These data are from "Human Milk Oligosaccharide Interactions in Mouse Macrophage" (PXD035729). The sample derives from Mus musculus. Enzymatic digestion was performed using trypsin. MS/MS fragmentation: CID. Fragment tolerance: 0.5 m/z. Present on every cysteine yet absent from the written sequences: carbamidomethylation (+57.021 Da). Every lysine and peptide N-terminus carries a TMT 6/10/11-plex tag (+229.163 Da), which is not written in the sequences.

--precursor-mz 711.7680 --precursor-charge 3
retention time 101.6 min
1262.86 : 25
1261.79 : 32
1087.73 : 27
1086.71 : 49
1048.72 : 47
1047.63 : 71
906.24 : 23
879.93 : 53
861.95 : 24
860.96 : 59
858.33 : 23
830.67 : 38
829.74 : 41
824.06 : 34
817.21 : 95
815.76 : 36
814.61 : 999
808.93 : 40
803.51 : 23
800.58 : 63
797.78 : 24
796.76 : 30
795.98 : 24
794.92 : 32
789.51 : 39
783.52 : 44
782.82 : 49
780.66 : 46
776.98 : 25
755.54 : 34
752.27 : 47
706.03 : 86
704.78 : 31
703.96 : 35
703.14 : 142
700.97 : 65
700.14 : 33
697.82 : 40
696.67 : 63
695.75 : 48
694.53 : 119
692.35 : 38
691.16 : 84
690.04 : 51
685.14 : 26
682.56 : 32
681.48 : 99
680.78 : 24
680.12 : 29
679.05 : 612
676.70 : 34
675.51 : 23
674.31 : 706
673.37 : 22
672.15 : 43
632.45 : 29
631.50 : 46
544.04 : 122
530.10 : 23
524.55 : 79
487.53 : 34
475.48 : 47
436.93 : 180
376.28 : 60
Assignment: AKVN[Deamidated]TIPGFDGVVK
Estimated probability: 0.95
Next best: nothing close
Modifications: deamidation on N4; Elemental formula: C90[13C]12H168N19[15N]3O26; Precursor error: +0.4 ppm; Bonds covered: 6 of 13; Source protein: Propionyl-CoA carboxylase alpha chain, mitochondrial (Pcca, Q91ZA3); Residues the ladder does not order: A1-N4, T5-I6, P7-F9, D10-G11
Marked peaks: 376.28 (y1), 475.48 (y2), 1047.63 (y8), 524.55 (y8++), 1261.79 (y10), 436.93 (b4++), 1086.71 (b6), 544.04 (b6++), 694.53 (b9++), 780.66 (b11++), 706.03 (p-H2O+++), 1048.72 (y8 13C), 1087.73 (b6 13C), 1262.86 (y10 13C)